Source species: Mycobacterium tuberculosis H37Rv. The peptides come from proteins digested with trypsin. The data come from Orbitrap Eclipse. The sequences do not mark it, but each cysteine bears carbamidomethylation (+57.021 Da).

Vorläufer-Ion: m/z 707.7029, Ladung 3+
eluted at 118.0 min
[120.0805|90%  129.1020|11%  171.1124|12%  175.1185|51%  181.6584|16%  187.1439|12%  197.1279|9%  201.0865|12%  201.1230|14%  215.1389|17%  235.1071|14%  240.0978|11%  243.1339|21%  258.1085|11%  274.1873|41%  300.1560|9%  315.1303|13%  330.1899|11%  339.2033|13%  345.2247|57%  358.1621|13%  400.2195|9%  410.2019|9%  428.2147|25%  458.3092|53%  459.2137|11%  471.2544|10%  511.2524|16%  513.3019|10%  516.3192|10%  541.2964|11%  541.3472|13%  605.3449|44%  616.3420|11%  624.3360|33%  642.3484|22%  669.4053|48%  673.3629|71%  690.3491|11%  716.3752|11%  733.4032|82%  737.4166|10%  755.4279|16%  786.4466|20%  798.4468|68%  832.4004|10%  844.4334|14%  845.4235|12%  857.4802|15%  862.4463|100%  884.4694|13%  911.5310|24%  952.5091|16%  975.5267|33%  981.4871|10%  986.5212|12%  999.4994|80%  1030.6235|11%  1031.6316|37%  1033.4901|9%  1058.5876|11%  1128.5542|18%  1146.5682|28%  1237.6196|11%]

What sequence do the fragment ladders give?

With m/z 707.7029 and charge 3+, the precursor has a neutral mass of 2120.087 Da.

From a start of water plus a proton (19.018), the y ions read from the C-terminal end:
y1 175.1185: +156.1007 = R
y2 274.1873: +99.0688 = V
y3 345.2247: +71.0374 = A
y4 458.3092: +113.0845 = L/I
y5 605.3449: +147.0357 = M(+15.99)
y6 733.4032: +128.0583 = Q
y7 862.4463: +129.0431 = E
y8 975.5267: +113.0804 = L/I
y10 1237.6196: +262.0929 = a gap consistent with D + F, or M + M
From the end of the y ladder to the whole peptide (MH+): 883.47 = residues not identified by this step

Stepping through the b ions from the N-terminus, beginning from a proton (1.007):
b2 171.1124: +170.1051 = a gap consistent with A + V, or G + L/I
b? 428.2147: +257.1023 = a gap consistent with A + W, or C(+57.02) + P, or E + Q
b? 541.2964: +113.0817 = L/I
b? 642.3484: +101.0520 = T
b? 755.4279: +113.0795 = L/I
b? 884.4694: +129.0415 = E
b? 999.4994: +115.0300 = D
b? 1146.5682: +147.0688 = F

That gives <170.1051><257.1023>LTLEDFLEQM(ox)LAVR; these steps do not settle the rest. I and L are not distinguished.

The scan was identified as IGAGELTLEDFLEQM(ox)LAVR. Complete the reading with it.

- IG: calculated 170.106, observed 170.1051
- AGE: calculated 257.101, observed 257.1023
Its calculated mass is 2120.082 Da, and the precursor gives 2120.087.

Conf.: near certain, 99%
Explained peaks: 175.1185 is y1, 274.1873 is y2, 345.2247 is y3, 458.3092 is y4, 605.3449 is y5, 733.4032 is y6, 862.4463 is y7, 975.5267 is y8, 1237.6196 is y10, 171.1124 is b2, 428.2147 is b5, 541.2964 is b6, 642.3484 is b7, 755.4279 is b8, 884.4694 is b9, 999.4994 is b10, 1146.5682 is b11, 541.3472 is y5-CH4SO, 669.4053 is y6-CH4SO, 716.3752 is y6-NH3, 798.4468 is y7-CH4SO, 844.4334 is y7-H2O, 845.4235 is y7-NH3, 911.5310 is y8-CH4SO, 410.2019 is b5-H2O, 624.3360 is b7-H2O, 737.4166 is b8-H2O, 981.4871 is b10-H2O, 1128.5542 is b11-H2O, 400.2195 is a5, 513.3019 is a6, 187.1439 is int. LT-CO, 197.1279 is int. LT-H2O, 215.1389 is int. LT, 240.0978 is int. EQ-H2O, 243.1339 is int. EL, 258.1085 is int. EQ, 300.1560 is int. GEL, 315.1303 is int. GAGE, 358.1621 is int. LED, 120.0805 is F immonium
Looks chimeric with: SVGNIVDPVALAEALGVDQVR/3 at m/z 708.06, with 471.2544 is b5, 616.3420 is y5, 673.3629 is y6, 786.4466 is y7, 857.4802 is y8, 952.5091 is b10, 986.5212 is y9